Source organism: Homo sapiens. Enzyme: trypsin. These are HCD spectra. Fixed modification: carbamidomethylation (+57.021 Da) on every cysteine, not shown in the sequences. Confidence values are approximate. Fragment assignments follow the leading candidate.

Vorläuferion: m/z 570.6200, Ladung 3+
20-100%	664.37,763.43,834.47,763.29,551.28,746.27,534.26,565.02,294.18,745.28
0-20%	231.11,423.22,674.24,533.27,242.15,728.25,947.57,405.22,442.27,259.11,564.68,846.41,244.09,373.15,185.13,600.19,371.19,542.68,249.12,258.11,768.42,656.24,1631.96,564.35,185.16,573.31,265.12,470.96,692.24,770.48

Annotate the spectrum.
y2 at 294.18 | y3 at 423.22 | y4 at 551.28 | y5 at 664.37 | y6 at 763.43 | y7 at 834.47 | b7 at 763.29 | y3-H2O at 405.22 | y4-H2O at 533.27 | y4-NH3 at 534.26 | b2-H2O at 259.11 | b3-H2O at 373.15 | b6-H2O at 674.24 | b7-H2O at 745.28 | a2 at 249.12 | internal AL at 185.13 | internal LQ at 242.15 | internal NE at 244.09 | internal QQ(+0.98) at 258.11 | internal LQQ(+0.98) at 371.19

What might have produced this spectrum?
EFNEDGALAVLQQ(+0.98)FK
Match probability: 98%

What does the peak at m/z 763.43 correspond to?
m/z 763.43 is labelled y6, which refers to the last 6 residues (VLQQFK), charge 1+.

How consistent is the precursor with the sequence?
Theoretical m/z 570.6175; mass error +4.3 ppm.

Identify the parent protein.
Heterogeneous nuclear ribonucleoprotein Q (SYNCRIP, O60506), residues 67 to 81.

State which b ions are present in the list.
b7.